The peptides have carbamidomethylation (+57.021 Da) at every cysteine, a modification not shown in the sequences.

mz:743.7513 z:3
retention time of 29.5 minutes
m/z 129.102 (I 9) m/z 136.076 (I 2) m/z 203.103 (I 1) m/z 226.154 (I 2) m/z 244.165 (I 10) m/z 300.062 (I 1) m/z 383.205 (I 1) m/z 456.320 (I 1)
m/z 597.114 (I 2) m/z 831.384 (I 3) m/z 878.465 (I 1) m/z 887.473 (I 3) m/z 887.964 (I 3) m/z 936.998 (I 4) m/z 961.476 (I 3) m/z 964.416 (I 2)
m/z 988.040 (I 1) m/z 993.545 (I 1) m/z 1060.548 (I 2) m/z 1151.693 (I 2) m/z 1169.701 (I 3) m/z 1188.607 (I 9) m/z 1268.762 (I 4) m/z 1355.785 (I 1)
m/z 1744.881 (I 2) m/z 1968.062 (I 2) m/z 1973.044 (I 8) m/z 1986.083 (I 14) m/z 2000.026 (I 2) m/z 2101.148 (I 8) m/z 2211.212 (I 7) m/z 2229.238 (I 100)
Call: KKIETRDGKLVSESSDVLPK
Confidence: 0.90
Other contenders: -
Elemental formula: C96H169N27O33; Precursor mass error: -2.5 ppm; Bonds covered: 8 of 19; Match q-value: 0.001; Taxon: Homo sapiens; Measured neutral mass: 2228.232 Da; Order not fixed by the main ion series: I3-L10, E13-D16, P19-K20
Labelled peaks: 129.102 [b2(2+)], 226.154 [y2-H2O], 244.165 [y2], 456.320 [y4], 878.465 [b16-H2O(2+)], 887.473 [b16(2+)], 936.998 [b17(2+)], 961.476 [y9], 993.545 [b18(2+)], 1060.548 [y10], 1151.693 [b10-H2O], 1169.701 [b10], 1268.762 [b11], 1355.785 [b12], 1968.062 [b18-H2O], 1973.044 [y18], 1986.083 [b18], 2101.148 [y19], 2229.238 [parent]

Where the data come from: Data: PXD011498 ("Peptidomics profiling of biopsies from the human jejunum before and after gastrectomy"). The origin of the sample is Homo sapiens. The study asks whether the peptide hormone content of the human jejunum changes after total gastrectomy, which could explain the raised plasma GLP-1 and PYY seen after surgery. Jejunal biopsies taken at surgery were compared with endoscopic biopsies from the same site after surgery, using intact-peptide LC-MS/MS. Experimental condition: material: jejunum biopsy tissue; extract: peptides, guanidine HCl homogenate, acetonitrile precipitation, HLB solid phase extraction, reduced and alkylated. Data were acquired on peptides that had not been treated with a protease. The spectra were recorded on Q Exactive.